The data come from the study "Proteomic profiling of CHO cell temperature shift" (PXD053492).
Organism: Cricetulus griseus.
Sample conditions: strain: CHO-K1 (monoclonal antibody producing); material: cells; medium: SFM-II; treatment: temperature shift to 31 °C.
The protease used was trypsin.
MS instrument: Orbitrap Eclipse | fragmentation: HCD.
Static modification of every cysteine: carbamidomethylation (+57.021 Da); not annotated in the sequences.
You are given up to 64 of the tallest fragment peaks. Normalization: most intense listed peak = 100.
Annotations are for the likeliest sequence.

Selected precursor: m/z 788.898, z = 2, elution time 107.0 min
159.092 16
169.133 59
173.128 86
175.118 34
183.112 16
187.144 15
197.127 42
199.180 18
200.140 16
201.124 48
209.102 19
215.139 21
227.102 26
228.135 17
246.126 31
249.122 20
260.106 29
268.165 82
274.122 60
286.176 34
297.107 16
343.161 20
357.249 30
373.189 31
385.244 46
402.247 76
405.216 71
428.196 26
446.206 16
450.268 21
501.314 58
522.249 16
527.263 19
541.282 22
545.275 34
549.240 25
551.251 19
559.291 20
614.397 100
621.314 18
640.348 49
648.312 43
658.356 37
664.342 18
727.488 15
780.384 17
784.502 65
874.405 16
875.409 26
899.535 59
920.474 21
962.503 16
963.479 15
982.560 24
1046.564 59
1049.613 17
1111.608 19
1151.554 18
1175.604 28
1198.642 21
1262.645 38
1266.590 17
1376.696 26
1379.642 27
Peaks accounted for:
175.118,y1+
402.247,y3+
501.314,y4+
614.397,y5+
727.488,y6+
784.502,y7+
899.535,y8+
450.268,y8++
1046.564,y9+
1175.604,y10+
1262.645,y11+
1376.696,y12+
201.124,b2+
1111.608,y10-CH4SO+
1198.642,y11-CH4SO+
183.112,b2-H2O+
173.128,a2+
780.384,prec-NH3++
Candidate sequences:
1. SLNSEM[+15.9949]DGILVNLR	confident
Modified residues: oxidation on M6; Monoisotopic mass: 1575.7927 Da; Taxon: Cricetulus griseus; Residues the ladder does not order: S1-L2, N12-L13